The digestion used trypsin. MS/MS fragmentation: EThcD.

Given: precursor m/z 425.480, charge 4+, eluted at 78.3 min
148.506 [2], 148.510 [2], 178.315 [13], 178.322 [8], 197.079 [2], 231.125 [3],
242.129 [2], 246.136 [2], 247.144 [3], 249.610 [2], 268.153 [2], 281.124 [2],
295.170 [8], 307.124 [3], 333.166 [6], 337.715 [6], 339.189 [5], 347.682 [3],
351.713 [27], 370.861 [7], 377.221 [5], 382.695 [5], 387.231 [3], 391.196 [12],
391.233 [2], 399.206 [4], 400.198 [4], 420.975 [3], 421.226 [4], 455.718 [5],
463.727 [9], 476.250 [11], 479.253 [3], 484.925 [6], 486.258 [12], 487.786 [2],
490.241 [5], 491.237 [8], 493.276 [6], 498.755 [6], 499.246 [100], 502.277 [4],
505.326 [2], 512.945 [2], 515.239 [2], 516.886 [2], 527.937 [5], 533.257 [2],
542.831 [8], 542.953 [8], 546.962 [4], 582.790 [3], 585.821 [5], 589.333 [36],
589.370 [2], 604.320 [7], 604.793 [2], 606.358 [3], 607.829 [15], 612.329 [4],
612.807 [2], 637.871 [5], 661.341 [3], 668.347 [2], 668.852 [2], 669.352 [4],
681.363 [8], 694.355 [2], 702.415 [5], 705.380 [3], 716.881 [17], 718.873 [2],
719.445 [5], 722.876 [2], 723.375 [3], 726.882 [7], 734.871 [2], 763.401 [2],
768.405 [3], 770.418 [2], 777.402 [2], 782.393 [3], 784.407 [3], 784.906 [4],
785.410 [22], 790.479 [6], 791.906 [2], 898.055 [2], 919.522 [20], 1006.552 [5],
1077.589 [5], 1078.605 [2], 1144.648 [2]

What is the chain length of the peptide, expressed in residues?
Residue count: 15.

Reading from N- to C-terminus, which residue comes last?
That is lysine (K).

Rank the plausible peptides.
1. FVTQLIAESAHFAHK | 99%

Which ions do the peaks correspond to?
[(502.277, "y_4"), (399.206, "y_7(2+)"), (463.727, "y_8(2+)"), (499.246, "y_9(2+)"), (333.166, "y_9(3+)"), (370.861, "y_10(3+)"), (612.329, "y_11(2+)"), (726.882, "y_13(2+)"), (484.925, "y_13(3+)"), (268.153, "z_2"), (339.189, "z_3"), (486.258, "z_4"), (694.355, "z_6"), (347.682, "z_6(2+)"), (391.196, "z_7(2+)"), (455.718, "z_8(2+)"), (491.237, "z_9(2+)"), (604.320, "z_11(2+)"), (668.347, "z_12(2+)"), (718.873, "z_13(2+)"), (768.405, "z_14(2+)"), (247.144, "b_2"), (476.250, "b_4"), (589.333, "b_5"), (702.415, "b_6"), (493.276, "c_4"), (606.358, "c_5"), (719.445, "c_6"), (790.479, "c_7"), (919.522, "c_8"), (1006.552, "c_9"), (1077.589, "c_10"), (607.829, "c_11(2+)"), (681.363, "c_12(2+)"), (716.881, "c_13(2+)"), (785.410, "c_14(2+)"), (490.241, "y_9-H2O(2+)"), (782.393, "z_7+H"), (420.975, "parent-H2O(4+)"), (421.226, "parent-NH3(4+)"), (668.852, "z_12(2+) isotope")]